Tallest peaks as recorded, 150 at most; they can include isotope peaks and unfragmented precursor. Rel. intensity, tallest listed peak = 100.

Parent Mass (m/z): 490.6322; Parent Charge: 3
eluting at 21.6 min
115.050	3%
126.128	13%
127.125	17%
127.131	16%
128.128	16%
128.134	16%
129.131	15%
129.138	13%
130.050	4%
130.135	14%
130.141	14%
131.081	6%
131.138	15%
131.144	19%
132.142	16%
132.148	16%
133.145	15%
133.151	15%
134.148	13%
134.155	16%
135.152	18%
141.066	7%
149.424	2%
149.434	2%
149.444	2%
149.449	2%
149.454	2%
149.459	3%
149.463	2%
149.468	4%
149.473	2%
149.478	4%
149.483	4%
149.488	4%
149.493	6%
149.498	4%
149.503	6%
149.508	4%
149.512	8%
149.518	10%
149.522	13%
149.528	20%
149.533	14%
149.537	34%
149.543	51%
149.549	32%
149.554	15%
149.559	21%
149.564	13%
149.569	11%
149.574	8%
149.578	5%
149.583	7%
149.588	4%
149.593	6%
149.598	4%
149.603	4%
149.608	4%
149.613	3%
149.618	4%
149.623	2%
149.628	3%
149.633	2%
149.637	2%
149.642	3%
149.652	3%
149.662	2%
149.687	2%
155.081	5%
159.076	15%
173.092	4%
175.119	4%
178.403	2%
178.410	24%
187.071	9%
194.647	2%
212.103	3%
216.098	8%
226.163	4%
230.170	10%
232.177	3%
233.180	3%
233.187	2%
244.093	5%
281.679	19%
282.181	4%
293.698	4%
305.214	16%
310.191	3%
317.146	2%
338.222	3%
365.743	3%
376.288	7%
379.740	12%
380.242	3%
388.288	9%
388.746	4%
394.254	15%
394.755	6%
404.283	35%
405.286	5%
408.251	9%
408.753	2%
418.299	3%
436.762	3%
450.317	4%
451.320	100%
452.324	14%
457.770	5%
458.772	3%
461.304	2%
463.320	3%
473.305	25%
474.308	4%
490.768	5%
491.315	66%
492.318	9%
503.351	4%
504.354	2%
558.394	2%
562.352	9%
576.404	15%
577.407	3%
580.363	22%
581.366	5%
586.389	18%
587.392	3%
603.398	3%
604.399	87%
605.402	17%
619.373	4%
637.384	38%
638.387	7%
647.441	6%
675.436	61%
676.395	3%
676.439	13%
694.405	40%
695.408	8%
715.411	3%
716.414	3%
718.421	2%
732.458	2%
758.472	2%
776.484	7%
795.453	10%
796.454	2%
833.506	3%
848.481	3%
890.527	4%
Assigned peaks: y1 +K[TMTpro] = 451.320 | y1++ = 226.163 | y2 +E = 580.363 | y3 +G = 637.384 | y4 +G = 694.405 | y5 +T = 795.453 | b1 +[TMTpro]-V = 404.283 | b3 +SL = 604.399 | b4 +A = 675.436 | b5 +T = 776.484 | b6 +G = 833.506 | b7 +G = 890.527 | y2-H2O = 562.352 | y2-H2O++ = 281.679 | y3-H2O = 619.373 | y3-H2O++ = 310.191 | y4-H2O = 676.395 | y6-H2O = 848.481 | b2-H2O = 473.305 | b3-H2O = 586.389 | b5-H2O = 758.472 | a1 = 376.288 | a2 = 463.320 | a3 = 576.404 | a4 = 647.441 | internal GG = 115.050 | internal TG-CO = 131.081 | internal TG-H2O = 141.066 | internal AT-H2O = 155.081 | internal TG = 159.076 | internal AT = 173.092 | internal GE = 187.071 | internal TGG = 216.098 | internal GGE = 244.093 | tag ion = 305.214 | tag reporter = 126.128 | tag reporter = 127.125 | tag reporter = 127.131 | tag reporter = 128.128 | tag reporter = 128.134 | tag reporter = 129.131 | tag reporter = 129.138 | tag reporter = 130.135 | tag reporter = 130.141 | tag reporter = 131.138 | tag reporter = 131.144 | tag reporter = 132.142 | tag reporter = 132.148 | tag reporter = 133.145 | tag reporter = 133.151 | tag reporter = 134.148 | tag reporter = 134.155 | tag reporter = 135.152 | y2-H2O++ isotope = 282.181 | b1 isotope = 405.286 | y1 isotope = 452.324 | b2-H2O isotope = 474.308 | a3 isotope = 577.407 | y2 isotope = 581.366 | b3-H2O isotope = 587.392 | b3 isotope = 605.402 | y3 isotope = 638.387 | b4 isotope = 676.439 | y4 isotope = 695.408 | y5 isotope = 796.454
Suggested sequence: [TMTpro]-VSLATGGEK[TMTpro]
Est. probability: 99%
Formula: C52[13C]14H114N12[15N]4O20 | Intensity explained: 61% | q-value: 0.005 | Protein: Coatomer subunit epsilon (COPE, O14579) | Residues: 189-197 | Organism: Homo sapiens | Stretches of unproven order: S2-L3

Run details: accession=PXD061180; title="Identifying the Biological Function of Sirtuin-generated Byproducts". Taxon: Homo sapiens. Experimental condition: strain: HCT116; material: cell lysate; extract: soluble fraction after 48-58 °C heat gradient; multiplexed treatments: water control, O-acetyl-ADP-ribose, ADP-ribose, nicotinamide, NAD, AMP (1 mM each). Digestion was done with trypsin. Spectra from Orbitrap Fusion Lumos, fragmentation method HCD.